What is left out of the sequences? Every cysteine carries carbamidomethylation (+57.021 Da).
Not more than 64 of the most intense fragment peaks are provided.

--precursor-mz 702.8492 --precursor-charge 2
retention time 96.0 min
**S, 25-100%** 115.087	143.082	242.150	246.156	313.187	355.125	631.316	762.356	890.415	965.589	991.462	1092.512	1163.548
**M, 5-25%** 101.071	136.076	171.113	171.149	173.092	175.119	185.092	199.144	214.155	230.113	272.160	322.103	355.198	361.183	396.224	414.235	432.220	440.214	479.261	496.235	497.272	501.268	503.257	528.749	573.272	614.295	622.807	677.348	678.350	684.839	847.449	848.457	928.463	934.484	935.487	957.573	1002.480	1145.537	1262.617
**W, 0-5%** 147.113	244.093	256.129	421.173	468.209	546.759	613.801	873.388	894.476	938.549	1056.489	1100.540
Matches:
1) [Carbamyl]-VVATTQMQAADAR - 99%
Molecular formula: C56H97N19O21S; Mass error: +0.8 ppm; Organism: Homo sapiens
Marked peaks: 101.071 (Imm-Q), 115.087 (a1), 143.082 (b1), 171.113 (int. VA), 173.092 (int. AT), 175.119 (y1), 214.155 (a2), 230.113 (int. TQ), 242.150 (b2), 246.156 (y2), 272.160 (int. VAT), 313.187 (b3), 361.183 (y3), 396.224 (b4-H2O), 414.235 (b4), 432.220 (y4), 496.235 (y9²⁺), 497.272 (b5-H2O), 503.257 (y5), 546.759 (y10²⁺), 573.272 (y11-H2O²⁺), 614.295 (y6-NH3), 622.807 (y12-H2O²⁺), 631.316 (y6), 762.356 (y7), 873.388 (y8-NH3), 890.415 (y8), 991.462 (y9), 1092.512 (y10), 1145.537 (y11-H2O), 1163.548 (y11), 1262.617 (y12)

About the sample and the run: Taxonomy: Homo sapiens. SILAC-labelled rho0 and 143B.TK- cells mixed; proteome analysed unfractionated or pH-fractionated; peptides fractionated and TiO2-enriched for phosphopeptides; ubiquitin remnant enrichment; shotgun LC-MS/MS on Q Exactive. Conditions of this sample: material: cells; strain: 143B.TK- and its rho0 derivative (mixed); method: SILAC labelling, Q Exactive; silac mix: rho0 cells versus parental 143B.TK- cells. The digest was prepared with trypsin. MS/MS fragmentation: HCD.